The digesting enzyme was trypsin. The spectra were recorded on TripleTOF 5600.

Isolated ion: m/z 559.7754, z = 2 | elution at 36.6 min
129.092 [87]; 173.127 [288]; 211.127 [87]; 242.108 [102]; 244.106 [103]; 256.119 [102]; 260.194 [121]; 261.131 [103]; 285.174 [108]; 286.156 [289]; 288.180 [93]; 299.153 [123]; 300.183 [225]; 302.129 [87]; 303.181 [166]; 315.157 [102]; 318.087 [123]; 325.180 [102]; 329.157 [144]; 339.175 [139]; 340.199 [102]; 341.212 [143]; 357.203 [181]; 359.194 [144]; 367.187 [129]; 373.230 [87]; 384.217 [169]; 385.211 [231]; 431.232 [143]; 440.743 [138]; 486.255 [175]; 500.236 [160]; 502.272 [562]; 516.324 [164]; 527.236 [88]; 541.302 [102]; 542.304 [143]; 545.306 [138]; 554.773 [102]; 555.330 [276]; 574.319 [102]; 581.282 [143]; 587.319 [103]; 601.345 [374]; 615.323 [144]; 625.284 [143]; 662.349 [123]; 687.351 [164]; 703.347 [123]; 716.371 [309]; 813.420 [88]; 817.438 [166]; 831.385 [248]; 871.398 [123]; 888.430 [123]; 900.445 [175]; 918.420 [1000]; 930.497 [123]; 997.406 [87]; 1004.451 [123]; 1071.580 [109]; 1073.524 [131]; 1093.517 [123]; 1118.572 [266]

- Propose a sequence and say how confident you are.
  SLSDDVAQQR 99%

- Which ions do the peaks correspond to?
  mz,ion
303.181,y2
431.232,y3
502.272,y4
601.345,y5
716.371,y6
831.385,y7
918.420,y8
286.156,y2-NH3
173.127,a2

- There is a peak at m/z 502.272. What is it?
  m/z 502.272 is due to y4, that is, the last 4 residues (AQQR), charge 1+.

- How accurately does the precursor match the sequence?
  By calculation the m/z is 559.7755, which means an error of -0.1 ppm.

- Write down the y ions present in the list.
  y2, y3, y4, y5, y6, y7 and y8.